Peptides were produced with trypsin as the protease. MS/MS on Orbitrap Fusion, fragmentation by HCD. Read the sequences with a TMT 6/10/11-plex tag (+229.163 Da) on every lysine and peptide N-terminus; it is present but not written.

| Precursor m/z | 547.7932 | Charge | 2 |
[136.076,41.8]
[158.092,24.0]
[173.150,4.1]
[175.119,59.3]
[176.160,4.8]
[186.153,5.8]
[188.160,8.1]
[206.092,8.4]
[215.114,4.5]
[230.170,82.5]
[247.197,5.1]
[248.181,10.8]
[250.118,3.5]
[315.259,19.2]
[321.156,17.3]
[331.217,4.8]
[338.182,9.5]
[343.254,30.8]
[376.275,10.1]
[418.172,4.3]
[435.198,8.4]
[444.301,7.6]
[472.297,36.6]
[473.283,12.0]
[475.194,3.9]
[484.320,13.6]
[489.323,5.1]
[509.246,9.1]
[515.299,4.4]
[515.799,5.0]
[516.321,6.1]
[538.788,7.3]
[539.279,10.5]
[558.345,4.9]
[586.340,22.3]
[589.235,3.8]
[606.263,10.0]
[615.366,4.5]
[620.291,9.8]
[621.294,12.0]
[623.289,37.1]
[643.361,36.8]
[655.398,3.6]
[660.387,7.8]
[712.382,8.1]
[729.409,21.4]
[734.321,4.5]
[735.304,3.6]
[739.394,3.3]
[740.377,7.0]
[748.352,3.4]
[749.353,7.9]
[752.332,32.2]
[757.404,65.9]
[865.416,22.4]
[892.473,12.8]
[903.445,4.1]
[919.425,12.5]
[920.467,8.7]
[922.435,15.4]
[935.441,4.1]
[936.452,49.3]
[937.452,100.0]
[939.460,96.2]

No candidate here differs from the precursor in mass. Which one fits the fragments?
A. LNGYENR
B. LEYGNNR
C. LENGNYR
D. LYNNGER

Answer: C

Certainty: 0.99
Peaks accounted for: 230.170 = whole tag; 757.404 = b5; 175.119 = y1; 136.076 = Y immonium; 623.289 = y5; 643.361 = b4; 472.297 = b2; 752.332 = y6; 343.254 = b1; 158.092 = y1-NH3; 586.340 = b3; 729.409 = a5; 315.259 = a1; 321.156 = y2-NH3; 892.473 = a6; 539.279 = precursor-NH3++; 606.263 = y5-NH3; 338.182 = y2; 509.246 = y4; 920.467 = b6; 435.198 = y3-NH3; 444.301 = a2; 538.788 = precursor-H2O++; 740.377 = b5-NH3; 558.345 = a3; 615.366 = a4; 734.321 = y6-H2O; 903.445 = b6-NH3; 735.304 = y6-NH3; 739.394 = b5-H2O